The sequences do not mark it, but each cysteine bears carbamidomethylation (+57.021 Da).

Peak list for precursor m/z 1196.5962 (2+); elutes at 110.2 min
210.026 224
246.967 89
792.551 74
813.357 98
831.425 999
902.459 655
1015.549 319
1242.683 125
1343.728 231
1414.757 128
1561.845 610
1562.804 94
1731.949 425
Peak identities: y9 = 831.425 | y10 = 902.459 | y11 = 1015.549 | y13 = 1242.683 | y14 = 1343.728 | y15 = 1414.757 | y16 = 1561.845 | y18 = 1731.949 | b9-H2O = 813.357
Candidate peptides:
1) GCGEGTVGIFATNIIAPASSEGGVK, 0.90
Modified residues: only the fixed ones | Elemental formula: C102H166N28O36S | Calculated monoisotopic mass: 2391.1740 Da | Precursor error: +1.6 ppm | Bond coverage: 8 of 24 | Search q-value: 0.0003 | Precursor neutral mass: 2391.178 Da

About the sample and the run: The peptides result from digestion with trypsin. Instrument: Q Exactive.